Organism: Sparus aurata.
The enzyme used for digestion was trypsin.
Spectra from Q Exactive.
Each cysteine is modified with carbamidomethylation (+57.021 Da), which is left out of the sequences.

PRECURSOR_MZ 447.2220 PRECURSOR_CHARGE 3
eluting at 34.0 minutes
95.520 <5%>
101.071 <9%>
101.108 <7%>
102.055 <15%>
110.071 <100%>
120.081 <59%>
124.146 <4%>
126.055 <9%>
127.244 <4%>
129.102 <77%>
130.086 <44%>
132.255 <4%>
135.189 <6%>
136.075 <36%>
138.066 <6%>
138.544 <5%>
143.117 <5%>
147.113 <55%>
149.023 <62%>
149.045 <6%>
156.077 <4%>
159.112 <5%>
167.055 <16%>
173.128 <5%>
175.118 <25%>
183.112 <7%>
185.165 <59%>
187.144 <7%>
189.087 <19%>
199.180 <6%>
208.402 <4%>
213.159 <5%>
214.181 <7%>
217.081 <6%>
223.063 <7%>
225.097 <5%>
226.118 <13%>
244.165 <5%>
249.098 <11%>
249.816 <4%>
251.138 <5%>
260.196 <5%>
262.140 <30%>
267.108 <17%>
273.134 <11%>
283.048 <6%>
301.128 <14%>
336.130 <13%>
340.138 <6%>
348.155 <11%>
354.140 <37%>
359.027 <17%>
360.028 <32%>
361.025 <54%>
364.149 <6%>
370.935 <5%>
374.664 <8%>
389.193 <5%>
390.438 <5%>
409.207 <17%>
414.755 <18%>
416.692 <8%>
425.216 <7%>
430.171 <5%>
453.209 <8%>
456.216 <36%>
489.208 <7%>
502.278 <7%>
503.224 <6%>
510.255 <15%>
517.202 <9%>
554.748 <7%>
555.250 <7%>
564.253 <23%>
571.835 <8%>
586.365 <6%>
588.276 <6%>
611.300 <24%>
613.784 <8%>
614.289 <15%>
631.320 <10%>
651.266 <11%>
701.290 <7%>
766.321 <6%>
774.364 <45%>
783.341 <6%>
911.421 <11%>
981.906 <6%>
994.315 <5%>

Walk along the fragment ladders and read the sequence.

Since the precursor at m/z 447.2220 has charge 3+, its neutral mass is 1338.644 Da.

Here is the y series, read from the C-terminus and starting from water plus a proton (19.018):
y1 147.113: +128.095 = K
y2 262.140: +115.027 = D
y3 409.207: +147.067 = F
y4 510.255: +101.048 = T
y5 611.300: +101.045 = T
y6 774.364: +163.064 = Y
y7 911.421: +137.057 = H
From the last y ion to the whole peptide (MH+): 428.23 = a stretch that the mass alone does not identify

Combined: <428.23>HYTTFDK. These steps give only the mass of each gap.

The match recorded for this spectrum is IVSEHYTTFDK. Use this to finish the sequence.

Gap 428.23 -> IVSE (428.227)
Calculated mass 1338.646 Da; observed 1338.644 Da.

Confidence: almost certain
Labelled peaks: 101.108: imm(K); 102.055: imm(E); 110.071: imm(H); 120.081: imm(F); 129.102: y1-H2O; 130.086: y1-NH3; 136.075: imm(Y); 147.113: y1; 185.165: a2; 189.087: internal SE-CO; 213.159: b2; 217.081: internal SE; 249.098: internal EH-H2O; 262.140: y2; 267.108: internal EH; 273.134: internal HY-CO; 301.128: internal HY; 336.130: internal SEH-H2O; 354.140: internal SEH; 364.149: internal TFD; 409.207: y3; 430.171: internal EHY; 453.209: internal VSEH; 456.216: y7++; 503.224: internal HYTT; 510.255: y4; 517.202: internal SEHY; 555.250: y9-H2O++; 564.253: y9++; 588.276: b10-H2O++; 611.300: y5; 613.784: y10++; 774.364: y6; 911.421: y7